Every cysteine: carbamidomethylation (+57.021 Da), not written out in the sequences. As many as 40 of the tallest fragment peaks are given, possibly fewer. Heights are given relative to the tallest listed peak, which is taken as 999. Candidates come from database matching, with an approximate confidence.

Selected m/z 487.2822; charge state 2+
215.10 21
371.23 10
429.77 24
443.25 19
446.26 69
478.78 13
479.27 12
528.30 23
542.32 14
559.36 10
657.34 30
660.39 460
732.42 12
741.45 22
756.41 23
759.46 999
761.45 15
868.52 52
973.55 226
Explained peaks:
| m/z | ion |
|---|---|
| 215.10 | b(2) |
| 371.23 | y(6)-H2O²⁺ |
| 429.77 | y(7)²⁺ |
| 446.26 | y(4) |
| 528.30 | b(4) |
| 542.32 | internal-VVK(hib)E |
| 657.34 | b(5) |
| 660.39 | y(5) |
| 741.45 | y(6)-H2O |
| 756.41 | b(6) |
| 759.46 | y(6) |
| 973.55 | precursor |
Peptide: DVVK(hib)EVAK (prob. 90%)
Monoisotopic mass: 972.5492 Da; Precursor error: +0.7 ppm; Cleavages seen: 6 of 7; Measured neutral mass: 972.550 Da; Residues whose order the peaks leave open: A7-K8

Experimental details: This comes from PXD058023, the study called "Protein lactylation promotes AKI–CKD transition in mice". The sample comes from Mus musculus. Sample details: material: kidney. Digestion enzyme: trypsin. Which instrument? timsTOF Pro. Multiply charged fragments may be listed at their singly charged m/z, since the data were charge-deconvoluted.